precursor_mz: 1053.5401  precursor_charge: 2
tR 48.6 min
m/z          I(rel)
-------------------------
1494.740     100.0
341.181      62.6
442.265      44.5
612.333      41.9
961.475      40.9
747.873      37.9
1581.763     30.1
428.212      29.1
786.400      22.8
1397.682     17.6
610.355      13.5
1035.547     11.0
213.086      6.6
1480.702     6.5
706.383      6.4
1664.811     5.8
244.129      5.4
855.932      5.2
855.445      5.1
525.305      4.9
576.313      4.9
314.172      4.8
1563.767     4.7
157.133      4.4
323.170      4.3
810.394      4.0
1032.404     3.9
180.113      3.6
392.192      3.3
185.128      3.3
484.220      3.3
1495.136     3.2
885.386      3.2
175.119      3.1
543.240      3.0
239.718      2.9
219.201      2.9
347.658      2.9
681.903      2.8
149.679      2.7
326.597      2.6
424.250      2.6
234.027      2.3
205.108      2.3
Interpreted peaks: 442.265 (y4+), 610.355 (y6+ +PA), 1397.682 (y14+), 1494.740 (y15+ +P), 747.873 (y15++), 1581.763 (y16+ +S), 855.445 (y17++ +K), 961.475 (y19++ +PD), 185.128 (b2+ +AL), 525.305 (b5+ +PDK), 612.333 (b6+ +S), 1664.811 (b17+), 424.250 (y4-H2O+), 1563.767 (y16-H2O+), 157.133 (a2+), 213.086 (int(PD)), 244.129 (int(DK)), 341.181 (int(PDK)), 428.212 (int(PDKS))
Proposed peptides:
* ALPDKSPPSSAEQSTPAPPTK - 90%
Elemental formula: C91H148N24O33
Error: +0.8 ppm
Matched intensity: 80%
Cleavages seen: 7 of 20
Protein's organism: Mus musculus
Residues whose order the peaks leave open: A1-L2, P3-D4, P8-T15, P16-A17, P18-K21

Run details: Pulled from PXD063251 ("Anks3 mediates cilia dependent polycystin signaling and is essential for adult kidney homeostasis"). The sample is from Mus musculus. Recorded for this sample: strain: Pkd1 flox/flox; Pax8rtTA; TetOCre; material: primary kidney cell culture; extract: anti-Anks3 immunoprecipitate, 75 kDa gel band. Protease for the digest: trypsin. Instrument for these spectra: Q Exactive Plus.